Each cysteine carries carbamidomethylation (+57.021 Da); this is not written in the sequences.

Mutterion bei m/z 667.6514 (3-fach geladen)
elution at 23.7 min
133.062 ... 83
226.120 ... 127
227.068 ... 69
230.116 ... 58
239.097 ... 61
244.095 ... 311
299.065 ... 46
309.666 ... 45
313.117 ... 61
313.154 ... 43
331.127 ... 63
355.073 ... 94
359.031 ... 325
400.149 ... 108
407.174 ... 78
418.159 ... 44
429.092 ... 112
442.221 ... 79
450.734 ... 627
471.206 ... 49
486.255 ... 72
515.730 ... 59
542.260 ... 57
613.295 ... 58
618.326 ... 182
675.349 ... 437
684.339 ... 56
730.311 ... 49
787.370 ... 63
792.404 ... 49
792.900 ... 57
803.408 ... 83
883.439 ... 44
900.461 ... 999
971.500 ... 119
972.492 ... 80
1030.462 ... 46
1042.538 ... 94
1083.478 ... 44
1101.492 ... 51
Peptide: DQSSPSQTQAAPQGPSTASR
Confidence in the match: 0.99
Modified residues: none | Chemical formula: C79H129N27O34 | Monoisotopic mass: 1999.9195 Da | Mass error: +6.4 ppm | Matched intensity: 78% | Bonds covered: 10 of 19 | Protein: Uncharacterized protein C16orf46 (C16orf46, Q6P387) | Measured neutral mass: 1999.932 Da | Residues the ladder does not order: D1-Q2, P5-Q7, T8-Q9, P15-R20
Assigned peaks:
m/z 900.461: y9
m/z 450.734: y9^2+
m/z 675.349: y7
m/z 244.095: b2
m/z 618.326: y6
m/z 226.120: int(PQ)
m/z 971.500: y10
m/z 400.149: b4-H2O
m/z 1042.538: y11
m/z 803.408: y8
m/z 442.221: y9-NH3^2+
m/z 486.255: y10^2+
m/z 227.068: b2-NH3
m/z 331.127: b3
m/z 313.117: b3-H2O
m/z 230.116: int(QT)
m/z 792.900: y16^2+ iso1
m/z 542.260: int(PSQTQ)
m/z 1101.492: b11
m/z 730.311: b7
m/z 792.404: y16^2+
m/z 1030.462: b10
m/z 309.666: y6^2+
m/z 1083.478: b11-H2O
m/z 418.159: b4
m/z 883.439: y9-NH3
m/z 313.154: int(PSQ)

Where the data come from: Derived from Homo sapiens. The protein sample was treated with trypsin for digestion. For these spectra the fragmentation method was HCD.